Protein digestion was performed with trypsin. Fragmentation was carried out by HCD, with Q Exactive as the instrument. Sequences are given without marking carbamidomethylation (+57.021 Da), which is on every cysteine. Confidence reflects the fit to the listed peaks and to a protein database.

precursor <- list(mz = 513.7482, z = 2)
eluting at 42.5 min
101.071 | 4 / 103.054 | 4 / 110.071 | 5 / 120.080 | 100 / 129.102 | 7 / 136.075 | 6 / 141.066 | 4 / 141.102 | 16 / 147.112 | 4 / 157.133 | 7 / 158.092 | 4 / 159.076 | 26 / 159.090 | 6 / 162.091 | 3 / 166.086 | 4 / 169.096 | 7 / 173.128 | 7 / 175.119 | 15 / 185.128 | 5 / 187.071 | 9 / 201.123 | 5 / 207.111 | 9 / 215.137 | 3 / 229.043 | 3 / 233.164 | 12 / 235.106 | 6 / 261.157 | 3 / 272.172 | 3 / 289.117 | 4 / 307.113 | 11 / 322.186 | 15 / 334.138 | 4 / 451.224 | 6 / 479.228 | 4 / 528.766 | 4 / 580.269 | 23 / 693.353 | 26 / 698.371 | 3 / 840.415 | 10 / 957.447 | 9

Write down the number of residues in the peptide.
8 residues in total.

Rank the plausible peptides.
DAFLEEFR
Confidence: confident
Next best: none

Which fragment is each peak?
imm(F) at 120.080, y5 at 693.353, a2 at 159.076, y4 at 580.269, y1 at 175.119, y2 at 322.186, FL-CO internal at 233.164, y6 at 840.415, b2 at 187.071, y3 at 451.224, y1-NH3 at 158.092, b3 at 334.138, FL internal at 261.157

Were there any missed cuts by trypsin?
Missed cleavages: none.

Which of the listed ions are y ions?
y1, y2, y3, y4, y5 and y6.